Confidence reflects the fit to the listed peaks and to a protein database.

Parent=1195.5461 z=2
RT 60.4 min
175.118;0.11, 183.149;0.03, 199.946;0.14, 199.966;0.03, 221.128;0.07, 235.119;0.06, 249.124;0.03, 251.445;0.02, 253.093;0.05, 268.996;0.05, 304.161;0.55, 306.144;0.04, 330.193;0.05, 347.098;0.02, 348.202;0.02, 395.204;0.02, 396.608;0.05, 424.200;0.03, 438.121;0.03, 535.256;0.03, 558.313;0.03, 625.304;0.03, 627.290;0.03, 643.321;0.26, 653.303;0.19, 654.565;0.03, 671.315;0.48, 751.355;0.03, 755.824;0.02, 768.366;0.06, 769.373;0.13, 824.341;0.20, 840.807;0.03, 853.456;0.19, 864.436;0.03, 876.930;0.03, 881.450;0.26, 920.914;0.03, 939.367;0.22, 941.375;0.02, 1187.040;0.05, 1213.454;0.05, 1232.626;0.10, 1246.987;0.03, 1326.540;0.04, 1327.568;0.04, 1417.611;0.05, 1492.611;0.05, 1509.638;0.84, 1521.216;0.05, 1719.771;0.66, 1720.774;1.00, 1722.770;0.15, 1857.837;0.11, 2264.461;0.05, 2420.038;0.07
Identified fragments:
175.118  y1
304.161  y2
824.341  y6
939.367  y7
1509.638  y13
1719.771  y15
249.124  b2
306.144  b3
671.315  b6
768.366  b7
881.450  b8
1492.611  y13-NH3
653.303  b6-H2O
221.128  a2
643.321  a6
853.456  a8
235.119  int(HP)
253.093  int(DH)
348.202  int(HPI)
1720.774  y15 isotope
Proposed sequence: TFGLDHPIPSLSADDEEFDER
How sure: 0.90
Runners-up: -
PTMs: none; Chemical formula: C104H152N26O39; Monoisotopic mass: 2389.0710 Da; Precursor error: +2.8 ppm; Bond coverage: 9 of 20; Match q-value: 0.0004; Source protein: Mannosylglycerate hydrolase MGH1-like glycoside hydrolase domain-containing protein (FUT82_09345, A0A0B7GWX5); Residues: 277-297; Stretches of unproven order: T1-F2, L4-H6, P9-D14, E16-D19

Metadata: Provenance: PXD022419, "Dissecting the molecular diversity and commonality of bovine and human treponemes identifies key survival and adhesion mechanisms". The protease here was trypsin. The instrument used was Q Exactive.